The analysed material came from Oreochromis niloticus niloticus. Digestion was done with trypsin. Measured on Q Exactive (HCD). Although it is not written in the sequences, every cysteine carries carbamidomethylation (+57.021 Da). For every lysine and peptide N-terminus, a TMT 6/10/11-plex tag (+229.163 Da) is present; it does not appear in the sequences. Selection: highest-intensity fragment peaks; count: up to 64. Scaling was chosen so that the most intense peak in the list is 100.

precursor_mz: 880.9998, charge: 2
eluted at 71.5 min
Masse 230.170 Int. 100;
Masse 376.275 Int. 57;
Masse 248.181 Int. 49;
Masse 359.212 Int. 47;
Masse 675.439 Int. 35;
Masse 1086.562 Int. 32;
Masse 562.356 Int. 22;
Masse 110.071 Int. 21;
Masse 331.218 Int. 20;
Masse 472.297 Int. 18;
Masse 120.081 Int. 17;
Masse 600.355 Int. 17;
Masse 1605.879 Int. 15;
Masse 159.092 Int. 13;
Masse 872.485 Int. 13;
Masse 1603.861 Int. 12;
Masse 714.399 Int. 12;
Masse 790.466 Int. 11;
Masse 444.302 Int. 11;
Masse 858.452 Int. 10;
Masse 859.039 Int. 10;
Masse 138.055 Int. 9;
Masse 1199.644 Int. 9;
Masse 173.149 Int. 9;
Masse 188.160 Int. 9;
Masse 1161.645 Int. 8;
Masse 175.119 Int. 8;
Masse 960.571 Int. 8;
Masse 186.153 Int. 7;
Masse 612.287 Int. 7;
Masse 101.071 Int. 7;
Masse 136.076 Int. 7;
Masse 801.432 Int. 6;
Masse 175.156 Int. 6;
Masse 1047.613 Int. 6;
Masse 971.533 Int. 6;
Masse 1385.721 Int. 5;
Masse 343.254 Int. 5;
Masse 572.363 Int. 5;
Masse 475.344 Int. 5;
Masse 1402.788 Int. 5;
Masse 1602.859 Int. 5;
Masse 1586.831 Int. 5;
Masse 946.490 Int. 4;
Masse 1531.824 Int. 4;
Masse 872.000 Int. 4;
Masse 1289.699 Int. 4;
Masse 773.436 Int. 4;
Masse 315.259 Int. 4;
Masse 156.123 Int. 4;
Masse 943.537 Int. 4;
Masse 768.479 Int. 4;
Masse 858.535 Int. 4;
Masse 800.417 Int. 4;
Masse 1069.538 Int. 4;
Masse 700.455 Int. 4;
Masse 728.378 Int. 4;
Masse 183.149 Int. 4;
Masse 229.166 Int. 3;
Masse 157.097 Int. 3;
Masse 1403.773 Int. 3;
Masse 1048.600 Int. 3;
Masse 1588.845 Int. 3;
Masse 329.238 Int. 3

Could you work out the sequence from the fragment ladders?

Precursor: m/z 880.9998; charge: 2+; neutral mass: 1759.985 Da.

y ladder (C-terminus first), start = water + proton (19.018):
y1 376.275: +357.257 = K(+229.16)
y2 562.356: +186.081 = W
y3 675.439: +113.083 = L/I
y4 790.466: +115.027 = D
y6 960.571: +170.105 = perhaps A + V, or G + L/I (order unknown)
y8 1161.645: +201.074 = perhaps N + S (order unknown)
y9 1289.699: +128.054 = Q
y10 1402.788: +113.089 = L/I
Last y -> MH+ (whole peptide): 358.20 = E with the terminal +229.16

b ions in order from the N-terminus, measured from a proton (1.007):
b1 359.212: +358.205 = E with the terminal +229.16
b2 472.297: +113.085 = L/I
b3 600.355: +128.058 = Q
b4 714.399: +114.044 = N
b5 801.432: +87.033 = S
b6 858.452: +57.020 = G
b7 971.533: +113.081 = L/I
b8 1086.562: +115.029 = D
b9 1199.644: +113.082 = L/I
b10 1385.721: +186.077 = W
Delta (MH+ - H2O - last b): 357.26 = K(+229.16)

The peptide comes out as ELQNSGIDLWK, calculated mass 1759.987 Da. These steps cannot tell L from I.

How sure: confident, 99%
Assignments: 101.07: imm(Q); 159.09: imm(W); 230.17: tag ion; 331.22: a1; 359.21: b1; 376.28: y1; 444.30: a2; 472.30: b2; 562.36: y2; 572.36: a3; 600.36: b3; 675.44: y3; 714.40: b4; 773.44: y4-NH3; 790.47: y4; 801.43: b5; 858.45: b6; 872.00: precursor-H2O++; 872.49: precursor-NH3++; 943.54: y6-NH3; 960.57: y6; 971.53: b7; 1069.54: b8-NH3; 1086.56: b8; 1161.65: y8; 1199.64: b9; 1289.70: y9; 1385.72: b10; 1402.79: y10